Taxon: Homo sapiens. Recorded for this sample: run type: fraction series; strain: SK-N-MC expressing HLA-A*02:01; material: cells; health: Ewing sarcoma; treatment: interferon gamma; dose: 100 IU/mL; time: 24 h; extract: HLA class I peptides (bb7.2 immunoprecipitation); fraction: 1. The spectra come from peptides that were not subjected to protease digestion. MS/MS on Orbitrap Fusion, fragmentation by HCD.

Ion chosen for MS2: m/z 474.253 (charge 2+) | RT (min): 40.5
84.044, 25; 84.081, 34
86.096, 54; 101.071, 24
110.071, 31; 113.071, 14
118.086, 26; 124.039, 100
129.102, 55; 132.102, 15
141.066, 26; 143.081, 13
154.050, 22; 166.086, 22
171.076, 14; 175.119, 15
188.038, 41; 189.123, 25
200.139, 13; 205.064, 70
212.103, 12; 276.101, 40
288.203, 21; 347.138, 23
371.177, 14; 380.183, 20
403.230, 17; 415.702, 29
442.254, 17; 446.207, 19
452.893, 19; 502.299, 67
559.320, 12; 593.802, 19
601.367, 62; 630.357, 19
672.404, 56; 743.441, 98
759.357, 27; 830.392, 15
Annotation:
y7: 743.44
b2: 205.06
y4: 502.30
y5: 601.37
y6: 672.40
imm. L/I: 86.10
b3: 276.10
b2-CH4SO: 141.07
b4: 347.14
y2: 288.20
b5: 446.21
precursor-CH4SO 2+: 442.25
y3: 403.23
y1: 132.10
internal AA: 143.08
b3-CH4SO: 212.10
Interpretation: GM[Oxidation]AAVVDRI
ID confidence: secure
Chemical formula: C39H70N12O13S
Monoisotopic mass: 946.4906 Da
Intensity explained: 49%
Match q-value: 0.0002
Species: Homo sapiens
Stretches of unproven order: G1-M2